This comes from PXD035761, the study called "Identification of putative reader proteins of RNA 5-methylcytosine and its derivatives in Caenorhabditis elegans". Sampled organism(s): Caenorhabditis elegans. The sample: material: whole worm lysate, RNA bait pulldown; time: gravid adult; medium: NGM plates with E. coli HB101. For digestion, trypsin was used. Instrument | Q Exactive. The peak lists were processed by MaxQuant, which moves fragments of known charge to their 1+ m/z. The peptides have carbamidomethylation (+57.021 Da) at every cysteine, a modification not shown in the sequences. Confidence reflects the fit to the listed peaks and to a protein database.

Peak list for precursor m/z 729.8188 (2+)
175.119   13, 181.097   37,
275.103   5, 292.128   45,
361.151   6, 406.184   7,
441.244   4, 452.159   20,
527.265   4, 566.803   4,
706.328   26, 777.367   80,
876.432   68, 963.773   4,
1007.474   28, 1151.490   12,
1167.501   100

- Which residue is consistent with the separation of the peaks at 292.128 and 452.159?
  The observed gap, 160.031, agrees with the residue mass of cysteine (C) with carbamidomethylation, 160.031.

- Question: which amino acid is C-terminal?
  Arginine (R)

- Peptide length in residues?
  It contains 12 residues.

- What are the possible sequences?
  * YQCMVASNVCAR, 0.99

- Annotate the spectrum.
  y10+ = 1167.501, y7+ = 777.367, y8+ = 876.432, b2+ = 292.128, y9+ = 1007.474, y6+ = 706.328, b3+ = 452.159, y1+ = 175.119, y3+ = 406.184, b2-NH3+ = 275.103

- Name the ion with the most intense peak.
  Assignment for m/z 1167.501: y10+, i.e. the last 10 residues (CMVASNVCAR), charge 1+.

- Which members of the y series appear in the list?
  y1, y3, y6, y7, y8, y9 and y10.

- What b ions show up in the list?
  b2 and b3.

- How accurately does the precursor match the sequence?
  The calculated value is m/z 729.8180, and the resulting error is +1.1 ppm.